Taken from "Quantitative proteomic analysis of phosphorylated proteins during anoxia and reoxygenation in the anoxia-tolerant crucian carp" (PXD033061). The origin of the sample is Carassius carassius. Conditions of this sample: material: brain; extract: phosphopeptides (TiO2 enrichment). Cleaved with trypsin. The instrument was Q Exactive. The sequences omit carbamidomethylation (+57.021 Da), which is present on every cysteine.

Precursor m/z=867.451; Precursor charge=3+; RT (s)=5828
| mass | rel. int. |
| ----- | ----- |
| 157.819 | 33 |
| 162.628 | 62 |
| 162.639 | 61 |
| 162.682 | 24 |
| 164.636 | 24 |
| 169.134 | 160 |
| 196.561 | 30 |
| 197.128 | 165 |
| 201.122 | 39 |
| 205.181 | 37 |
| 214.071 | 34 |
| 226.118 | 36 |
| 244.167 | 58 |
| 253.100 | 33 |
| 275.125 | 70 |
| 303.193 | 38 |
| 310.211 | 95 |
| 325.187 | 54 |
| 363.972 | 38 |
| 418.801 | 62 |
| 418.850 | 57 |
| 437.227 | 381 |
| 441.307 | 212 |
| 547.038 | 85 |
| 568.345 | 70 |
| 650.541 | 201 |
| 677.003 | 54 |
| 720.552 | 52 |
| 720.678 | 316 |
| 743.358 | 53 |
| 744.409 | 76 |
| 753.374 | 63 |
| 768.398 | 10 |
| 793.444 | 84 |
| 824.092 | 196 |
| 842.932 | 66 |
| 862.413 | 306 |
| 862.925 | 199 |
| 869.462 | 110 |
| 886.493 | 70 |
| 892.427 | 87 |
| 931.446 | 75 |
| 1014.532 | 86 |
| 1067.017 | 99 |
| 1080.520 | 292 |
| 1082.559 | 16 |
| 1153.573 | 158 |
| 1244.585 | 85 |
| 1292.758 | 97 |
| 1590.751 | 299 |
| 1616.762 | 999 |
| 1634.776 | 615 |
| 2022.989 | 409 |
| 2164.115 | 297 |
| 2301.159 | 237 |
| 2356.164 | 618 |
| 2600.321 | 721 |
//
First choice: not identified
Measured neutral mass: 2599.331 Da